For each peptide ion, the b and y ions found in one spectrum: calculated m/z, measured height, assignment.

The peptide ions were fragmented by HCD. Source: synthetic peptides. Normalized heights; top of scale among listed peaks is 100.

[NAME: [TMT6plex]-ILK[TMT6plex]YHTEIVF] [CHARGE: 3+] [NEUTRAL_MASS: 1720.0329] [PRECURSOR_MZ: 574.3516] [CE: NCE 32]
Peak,m/z,relative abundance,label
1,166.086,9,y1
2,265.155,6,y2
3,343.254,1,b1
4,407.302,4,b3(2+)
5,488.833,21,b4(2+)
6,557.363,29,b5(2+)
7,607.887,12,b6(2+)
8,672.408,100,b7(2+)
9,728.950,38,b8(2+)
10,778.484,5,b9(2+)

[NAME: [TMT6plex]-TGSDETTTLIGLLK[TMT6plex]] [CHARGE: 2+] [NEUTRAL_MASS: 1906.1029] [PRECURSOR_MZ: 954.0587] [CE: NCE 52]
Peak,m/z,relative abundance,label
1,331.218,44,b1
2,376.276,47,y1
3,388.239,23,b2
4,475.271,19,b3
5,489.360,12,y2
6,590.298,100,b4
7,602.444,3,y3
8,659.465,4,y4
9,719.341,35,b5
10,772.549,1,y5
11,820.389,15,b6
12,921.436,8,b7
13,1022.484,4,b8

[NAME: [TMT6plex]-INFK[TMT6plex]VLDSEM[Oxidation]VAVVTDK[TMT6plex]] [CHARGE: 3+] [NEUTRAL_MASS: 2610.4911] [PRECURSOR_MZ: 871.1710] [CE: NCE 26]
Peak,m/z,relative abundance,label
1,343.254,14,b1
2,376.276,67,y1
3,457.297,5,b2
4,481.315,9,b4(2+)
5,491.303,16,y2
6,530.850,16,b5(2+)
7,587.392,19,b6(2+)
8,592.350,53,y3
9,644.905,100,b7(2+)
10,688.421,11,b8(2+)
11,691.419,56,y4
12,752.942,50,b9(2+)
13,790.487,36,y5
14,826.460,44,b10(2+)
15,861.524,45,y6
16,875.994,30,b11(2+)
17,911.513,45,b12(2+)
18,960.593,14,y7
19,961.047,23,b13(2+)
20,1004.574,3,y14(2+)
21,1010.581,8,b14(2+)
22,1061.105,6,b15(2+)
23,1107.628,3,y8
24,1135.129,5,y16(2+)
25,1288.803,6,b7
26,1323.703,8,y10
27,1504.878,3,b9

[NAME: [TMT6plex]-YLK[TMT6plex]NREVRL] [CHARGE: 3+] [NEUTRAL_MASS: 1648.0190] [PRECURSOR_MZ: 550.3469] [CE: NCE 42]
Peak,m/z,relative abundance,label
1,132.102,9,y1
2,288.203,10,y2
3,387.271,100,y3
4,393.234,51,b1
5,393.733,3,y6(2+)
6,432.291,24,b3(2+)
7,489.313,21,b4(2+)
8,506.318,24,b2
9,516.314,16,y4
10,567.363,19,b5(2+)
11,572.362,12,y7(2+)
12,631.885,48,b6(2+)
13,977.618,4,b4